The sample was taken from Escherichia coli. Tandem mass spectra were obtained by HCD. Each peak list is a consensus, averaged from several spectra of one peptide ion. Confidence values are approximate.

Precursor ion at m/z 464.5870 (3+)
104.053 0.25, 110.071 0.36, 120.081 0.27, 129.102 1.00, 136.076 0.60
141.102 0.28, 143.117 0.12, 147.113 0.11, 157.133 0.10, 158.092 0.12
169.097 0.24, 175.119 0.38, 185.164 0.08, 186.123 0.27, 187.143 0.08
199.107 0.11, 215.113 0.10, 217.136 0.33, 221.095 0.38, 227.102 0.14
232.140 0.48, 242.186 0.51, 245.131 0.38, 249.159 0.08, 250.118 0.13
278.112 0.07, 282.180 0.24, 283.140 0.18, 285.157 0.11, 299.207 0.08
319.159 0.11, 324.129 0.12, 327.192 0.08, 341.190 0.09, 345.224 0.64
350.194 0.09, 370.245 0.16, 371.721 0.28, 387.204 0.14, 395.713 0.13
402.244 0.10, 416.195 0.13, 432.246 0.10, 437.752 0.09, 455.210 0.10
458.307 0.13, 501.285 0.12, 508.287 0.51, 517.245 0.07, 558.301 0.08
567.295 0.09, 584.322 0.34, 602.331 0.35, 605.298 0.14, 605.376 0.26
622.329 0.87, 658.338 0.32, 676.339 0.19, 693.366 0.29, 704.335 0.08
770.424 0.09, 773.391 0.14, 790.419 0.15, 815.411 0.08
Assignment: LK(cam)AMTPANYIGR 45%; or (cam)-LKAMTPANYIGR 45%; or LKAM(cam)TPANYIGR 5%
The fragments leave the site open.
Ion assignments (top candidate):
immonium M: 104.053
immonium Y: 136.076
b2-H2O 2+: 141.102
y1-NH3: 158.092
internal-PA: 169.097
y1: 175.119
internal-TP: 199.107
y2-NH3: 215.113
y2: 232.140
internal-NY-CO: 250.118
internal-NY: 278.112
b2-NH3: 282.180
internal-PAN: 283.140
b2: 299.207
b6-H2O 2+: 341.190
y3: 345.224
b6 2+: 350.194
b3: 370.245
y7 2+: 395.713
b4: 501.285
y4: 508.287
b5-H2O: 584.322
b5: 602.331
y5-NH3: 605.298
y5: 622.329
y6-NH3: 676.339
y6: 693.366
b7: 770.424
y7-NH3: 773.391
y7: 790.419